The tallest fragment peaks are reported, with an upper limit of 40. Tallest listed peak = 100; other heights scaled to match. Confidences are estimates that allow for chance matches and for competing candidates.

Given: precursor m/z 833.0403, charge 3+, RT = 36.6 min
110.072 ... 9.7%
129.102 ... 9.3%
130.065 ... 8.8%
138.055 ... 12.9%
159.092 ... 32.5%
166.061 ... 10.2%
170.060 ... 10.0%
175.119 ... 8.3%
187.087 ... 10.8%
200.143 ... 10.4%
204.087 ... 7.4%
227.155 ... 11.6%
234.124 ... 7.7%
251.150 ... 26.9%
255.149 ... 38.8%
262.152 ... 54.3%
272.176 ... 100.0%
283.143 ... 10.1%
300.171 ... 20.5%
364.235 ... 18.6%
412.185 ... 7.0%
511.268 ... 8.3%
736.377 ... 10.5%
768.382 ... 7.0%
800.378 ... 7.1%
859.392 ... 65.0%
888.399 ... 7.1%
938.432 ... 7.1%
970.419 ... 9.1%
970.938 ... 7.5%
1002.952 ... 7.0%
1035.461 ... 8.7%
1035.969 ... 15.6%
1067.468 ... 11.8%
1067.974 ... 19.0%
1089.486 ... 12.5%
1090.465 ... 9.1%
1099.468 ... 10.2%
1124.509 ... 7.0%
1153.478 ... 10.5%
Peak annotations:
175.12: y1 +R
262.15: y2 +S
859.39: y8
970.42: y17^2
1099.47: y19^2 +EE
300.17: b2 +WI
938.43: y17-CH4SO^2
1067.47: y19-CH4SO^2
1090.47: y19-H2O^2
1153.48: b20-NH3^2
272.18: a2
159.09: imm. W
1067.97: y19-CH4SO^2 M+1
First choice: WIEETTAQQEM(ox)M(ox)KPGQAEDSR [90%]
Theoretical neutral mass: 2496.0897 Da; Error: +3.7 ppm; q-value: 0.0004; Protein match: Microtubule-actin cross-linking factor 1, isoforms 1/2/3/4/5 (MACF1, Q9UPN3)

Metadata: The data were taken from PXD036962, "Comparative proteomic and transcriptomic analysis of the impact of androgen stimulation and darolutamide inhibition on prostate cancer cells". The sample was taken from Homo sapiens. Sample conditions: strain: VCaP; material: prostate cancer cell line. Enzyme: trypsin. Acquisition: HCD on Q Exactive Plus.